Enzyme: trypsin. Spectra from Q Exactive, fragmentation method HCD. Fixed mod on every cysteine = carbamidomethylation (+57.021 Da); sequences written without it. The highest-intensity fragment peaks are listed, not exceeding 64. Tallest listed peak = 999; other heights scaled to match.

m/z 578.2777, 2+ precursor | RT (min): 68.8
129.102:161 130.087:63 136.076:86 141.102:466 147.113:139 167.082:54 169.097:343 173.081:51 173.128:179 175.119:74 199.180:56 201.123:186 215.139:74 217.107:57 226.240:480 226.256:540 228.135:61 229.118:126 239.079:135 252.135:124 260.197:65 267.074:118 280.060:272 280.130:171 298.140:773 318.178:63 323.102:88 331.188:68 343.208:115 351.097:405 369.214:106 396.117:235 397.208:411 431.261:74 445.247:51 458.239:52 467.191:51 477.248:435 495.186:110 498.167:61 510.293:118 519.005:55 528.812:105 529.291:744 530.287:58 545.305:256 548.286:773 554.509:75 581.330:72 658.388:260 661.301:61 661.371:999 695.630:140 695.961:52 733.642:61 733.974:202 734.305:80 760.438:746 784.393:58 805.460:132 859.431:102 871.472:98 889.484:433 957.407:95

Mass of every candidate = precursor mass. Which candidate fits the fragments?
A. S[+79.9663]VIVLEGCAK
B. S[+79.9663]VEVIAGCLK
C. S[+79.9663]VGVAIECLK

Choose B, S[+79.9663]VEVIAGCLK.

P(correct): 99%
What each peak is: 147.113 y1+ | 260.197 y2+ | 477.248 y4+ | 548.286 y5+ | 661.371 y6+ | 331.188 y6++ | 760.438 y7+ | 889.484 y8+ | 445.247 y8++ | 267.074 b2+ | 396.117 b3+ | 495.186 b4+ | 129.102 y1-H2O+ | 130.087 y1-NH3+ | 871.472 y8-H2O+ | 169.097 b2-H3PO4+ | 298.140 b3-H3PO4+ | 397.208 b4-H3PO4+ | 510.293 b5-H3PO4+ | 581.330 b6-H3PO4+ | 661.301 b6-H2O+ | 239.079 a2+ | 467.191 a4+ | 529.291 precursor-H3PO4++ | 201.123 internal VE-CO | 229.118 internal VE